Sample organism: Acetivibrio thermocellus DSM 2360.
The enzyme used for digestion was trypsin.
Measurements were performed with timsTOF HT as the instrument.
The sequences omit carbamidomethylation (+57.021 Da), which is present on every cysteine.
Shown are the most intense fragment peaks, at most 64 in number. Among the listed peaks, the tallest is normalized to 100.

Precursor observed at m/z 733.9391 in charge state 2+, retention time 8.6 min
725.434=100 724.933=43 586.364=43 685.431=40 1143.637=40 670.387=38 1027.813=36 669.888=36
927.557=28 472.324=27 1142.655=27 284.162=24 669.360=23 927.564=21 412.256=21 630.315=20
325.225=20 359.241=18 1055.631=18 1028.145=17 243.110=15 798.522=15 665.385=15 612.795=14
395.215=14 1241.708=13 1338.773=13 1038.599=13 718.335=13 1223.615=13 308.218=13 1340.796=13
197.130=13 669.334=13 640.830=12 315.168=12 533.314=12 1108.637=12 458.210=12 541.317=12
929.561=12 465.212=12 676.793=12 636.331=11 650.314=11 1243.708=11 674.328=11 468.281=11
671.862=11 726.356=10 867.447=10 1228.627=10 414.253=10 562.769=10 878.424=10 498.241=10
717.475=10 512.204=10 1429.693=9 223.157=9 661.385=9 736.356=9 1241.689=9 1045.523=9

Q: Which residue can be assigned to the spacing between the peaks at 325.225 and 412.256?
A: The distance between the peaks is 87.031, which fits the residue mass of serine (S), 87.032.

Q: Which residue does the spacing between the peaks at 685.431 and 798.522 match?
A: A difference of 113.091 is observed; it matches leucine or isoleucine (L/I), residue mass 113.084.

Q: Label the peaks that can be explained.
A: y3 at 359.24, y4 at 472.32, y5 at 586.36, y6 at 685.43, y7 at 798.52, y8 at 927.56, y9 at 1055.63, y10 at 1142.66, y11 at 1241.71, y12 at 1338.77, y12 2+ at 669.89, b3 at 325.23, b4 at 412.26, b6 at 669.36, b10 at 1108.64, y9-NH3 at 1038.60, y12-NH3 2+ at 661.39, parent-H2O 2+ at 724.93, parent-NH3 2+ at 725.43, internal-PV at 197.13, internal-PVS at 284.16, internal-VSQ at 315.17, y12 2+ M+1 at 670.39

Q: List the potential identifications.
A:
#1 KPVSQELVNILAR, probability 99%

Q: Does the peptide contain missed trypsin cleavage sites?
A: There are none.

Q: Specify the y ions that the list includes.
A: y3, y4, y5, y6, y7, y8, y9, y10, y11 and y12.

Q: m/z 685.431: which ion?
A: The ion y6 accounts for m/z 685.431: the last 6 residues (VNILAR), charge 1+.

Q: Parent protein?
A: Endoglucanase C (celC, A3DJ77), residues 328 to 340.